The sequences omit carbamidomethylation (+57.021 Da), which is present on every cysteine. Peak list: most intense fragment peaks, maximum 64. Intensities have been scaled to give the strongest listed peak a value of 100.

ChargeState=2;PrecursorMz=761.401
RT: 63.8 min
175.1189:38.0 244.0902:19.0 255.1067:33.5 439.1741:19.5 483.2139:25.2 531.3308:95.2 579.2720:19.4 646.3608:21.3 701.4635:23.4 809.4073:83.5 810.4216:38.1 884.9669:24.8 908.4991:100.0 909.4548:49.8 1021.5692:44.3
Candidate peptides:
  LDNGTIVYDGSLVR - probable
Bond coverage: 6 of 13 | From protein: MORN repeat protein (SPD_1836, A0A0H2ZPU8) | Position in protein: 48-61 | Protein's organism: Streptococcus pneumoniae | Measured neutral mass: 1520.787 Da
Matched peaks: 175.1189 is y1, 531.3308 is y5, 646.3608 is y6, 809.4073 is y7, 908.4991 is y8, 1021.5692 is y9, 483.2139 is b5-H2O

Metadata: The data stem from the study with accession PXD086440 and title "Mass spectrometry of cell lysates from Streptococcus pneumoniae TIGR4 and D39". Organisms in this study: Streptococcus pneumoniae TIGR4 and Streptococcus pneumoniae D39. The sample: strain: TIGR4; genotype: wild type; material: cell lysate; extract: size-exclusion fractions 4-5, >10 kDa, SDS-PAGE band. enzyme=trypsin. Measured on Q Exactive HF.